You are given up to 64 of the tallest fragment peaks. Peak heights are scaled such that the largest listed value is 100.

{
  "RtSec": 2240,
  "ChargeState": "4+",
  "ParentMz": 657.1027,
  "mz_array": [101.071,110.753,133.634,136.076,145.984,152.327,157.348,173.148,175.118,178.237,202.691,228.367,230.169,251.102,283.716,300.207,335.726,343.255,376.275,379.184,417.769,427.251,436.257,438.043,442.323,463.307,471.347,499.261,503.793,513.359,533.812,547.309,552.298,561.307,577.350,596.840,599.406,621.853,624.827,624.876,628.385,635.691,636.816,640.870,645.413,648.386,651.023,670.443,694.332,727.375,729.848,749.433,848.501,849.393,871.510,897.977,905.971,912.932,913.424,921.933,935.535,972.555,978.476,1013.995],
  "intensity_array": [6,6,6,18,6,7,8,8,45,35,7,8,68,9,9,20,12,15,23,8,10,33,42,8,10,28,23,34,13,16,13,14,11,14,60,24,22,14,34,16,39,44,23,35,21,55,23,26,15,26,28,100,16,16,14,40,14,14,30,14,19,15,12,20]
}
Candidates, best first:
1. K[TMT6plex]IQALQQQADEAEDRAQGLQR (confidence 90%)
Calculated mass: 2624.3833 Da; Backbone bonds with an ion: 8 of 20; Protein match: Tropomyosin 4 (TPM4, A0ABI7YYA3); Measured neutral mass: 2624.382 Da; Order taken from the database: K1-I2, E11-Q20
Fragment assignments: intact tag (230.169); y1 (175.118); y16-NH3++ (913.424); y13++ (729.848); b4 (670.443); b2 (471.347); y11++ (636.816); b3 (599.406); b3++ (300.207); y18++ (1013.995); y15-NH3++ (849.393); y12++ (694.332); y16++ (921.933); y16-H2O++ (912.932); b4++ (335.726); y17++ (978.476); immonium Q (101.071)

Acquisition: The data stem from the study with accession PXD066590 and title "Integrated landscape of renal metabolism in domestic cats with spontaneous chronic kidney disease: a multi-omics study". Material from Felis catus was analysed. Recorded for this sample: material: kidney medulla. enzyme=trypsin. Mass spectrometer: Orbitrap Fusion Lumos.